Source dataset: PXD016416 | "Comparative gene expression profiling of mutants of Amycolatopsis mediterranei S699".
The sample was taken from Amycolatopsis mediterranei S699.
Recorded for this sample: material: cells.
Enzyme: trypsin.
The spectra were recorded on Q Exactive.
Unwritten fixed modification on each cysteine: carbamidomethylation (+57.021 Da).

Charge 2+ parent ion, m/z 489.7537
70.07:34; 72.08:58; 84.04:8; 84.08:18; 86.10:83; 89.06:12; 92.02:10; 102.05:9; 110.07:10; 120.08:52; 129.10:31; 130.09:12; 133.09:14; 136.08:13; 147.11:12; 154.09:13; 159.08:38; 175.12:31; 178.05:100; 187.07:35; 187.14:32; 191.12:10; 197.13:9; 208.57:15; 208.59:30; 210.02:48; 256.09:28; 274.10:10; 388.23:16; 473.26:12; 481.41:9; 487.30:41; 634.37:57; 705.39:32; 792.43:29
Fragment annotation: y1 +R 175.12, y3 +VN 388.23, y4 +V 487.30, y5 +F 634.37, y6 +A 705.39, y7 +S 792.43, b2 +DA 187.07, b3 +S 274.10, b3-18 256.09, a2 159.08, imm. V 72.08, imm. F 120.08
Possible peptides: {"DASAFVVNR": 0.99}
Modified residues: none | Share of listed intensity explained: 44% | Cleavages seen: 6 of 8 | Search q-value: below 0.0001 | From protein: 3-hydroxyacyl-CoA dehydrogenase (RAM_13365, A0A9R0NV08) | Location: 512-520 | Neutral mass: 977.493 Da | Residues the ladder does not order: D1-A2, V7-N8